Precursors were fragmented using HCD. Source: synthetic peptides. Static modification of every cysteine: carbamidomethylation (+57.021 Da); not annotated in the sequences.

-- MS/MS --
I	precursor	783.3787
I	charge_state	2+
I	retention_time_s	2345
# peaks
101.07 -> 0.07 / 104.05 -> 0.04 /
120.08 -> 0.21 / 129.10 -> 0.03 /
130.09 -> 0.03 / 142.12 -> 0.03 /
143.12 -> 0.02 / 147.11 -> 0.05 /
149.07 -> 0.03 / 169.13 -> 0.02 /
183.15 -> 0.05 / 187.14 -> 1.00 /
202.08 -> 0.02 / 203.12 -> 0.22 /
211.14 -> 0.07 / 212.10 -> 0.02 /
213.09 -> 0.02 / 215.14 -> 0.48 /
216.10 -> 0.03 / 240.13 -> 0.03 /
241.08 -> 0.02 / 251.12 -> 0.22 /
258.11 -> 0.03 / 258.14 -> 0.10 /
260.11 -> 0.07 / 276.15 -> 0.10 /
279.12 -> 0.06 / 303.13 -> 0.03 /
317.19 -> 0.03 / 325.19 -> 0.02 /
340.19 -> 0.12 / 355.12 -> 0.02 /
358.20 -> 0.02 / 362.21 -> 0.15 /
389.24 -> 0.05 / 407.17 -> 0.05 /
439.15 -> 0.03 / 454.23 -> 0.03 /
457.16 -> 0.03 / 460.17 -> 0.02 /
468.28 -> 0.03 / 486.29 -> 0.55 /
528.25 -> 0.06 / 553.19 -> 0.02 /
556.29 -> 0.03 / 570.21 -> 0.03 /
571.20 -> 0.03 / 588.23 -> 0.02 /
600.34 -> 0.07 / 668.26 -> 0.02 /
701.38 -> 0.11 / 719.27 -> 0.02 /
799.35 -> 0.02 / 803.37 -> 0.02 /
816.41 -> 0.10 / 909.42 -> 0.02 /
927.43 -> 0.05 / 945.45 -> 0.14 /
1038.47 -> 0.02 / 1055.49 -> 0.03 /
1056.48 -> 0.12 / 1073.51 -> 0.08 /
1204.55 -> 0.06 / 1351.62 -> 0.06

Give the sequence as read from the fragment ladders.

The neutral mass calculated from the precursor m/z 783.3787 and charge 2+ is 1564.743 Da.

y-ion ladder, read starting at the C-terminus, from H2O plus a proton (19.018):
y1 147.11: +128.09 = K
y2 276.15: +129.04 = E
y3 389.24: +113.09 = L/I
y4 486.29: +97.05 = P
y5 600.34: +114.05 = N
y6 701.38: +101.04 = T
y7 816.41: +115.03 = D
y8 945.45: +129.04 = E
y9 1073.51: +128.06 = Q
y10 1204.55: +131.04 = M
y11 1351.62: +147.07 = F
Final y -> MH+: 214.13 = tentatively L/I + T, order unknown

b ions: N-terminus first, starting mass one proton (1.007):
b2 215.14: +214.13 = tentatively L/I + T, order unknown
b3 362.21: +147.07 = F

Combined: [gap 214.13]FMQEDTNPLEK. These steps give only the mass of each gap. I and L are not distinguished.

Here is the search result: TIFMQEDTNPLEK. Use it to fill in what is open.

214.13 = TI (calculated 214.132)
The peptide's calculated mass is 1564.744 Da.

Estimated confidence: high, 99%
Fragment annotation: 147.11 -> y1, 276.15 -> y2, 389.24 -> y3, 486.29 -> y4, 600.34 -> y5, 701.38 -> y6, 816.41 -> y7, 945.45 -> y8, 1073.51 -> y9, 1204.55 -> y10, 1351.62 -> y11, 215.14 -> b2, 362.21 -> b3, 129.10 -> y1-18, 130.09 -> y1-17, 258.14 -> y2-18, 468.28 -> y4-18, 927.43 -> y8-18, 1055.49 -> y9-18, 1056.48 -> y9-17, 528.25 -> y9-18^2, 187.14 -> a2, 183.15 -> internal PL-28, 211.14 -> internal PL, 212.10 -> internal NP, 216.10 -> internal TN, 251.12 -> internal FM-28, 258.11 -> internal QE, 260.11 -> internal MQ, 279.12 -> internal FM, 325.19 -> internal NPL, 340.19 -> internal PLE, 407.17 -> internal FMQ, 454.23 -> internal NPLE, 101.07 -> imm. Q, 104.05 -> imm. M, 120.08 -> imm. F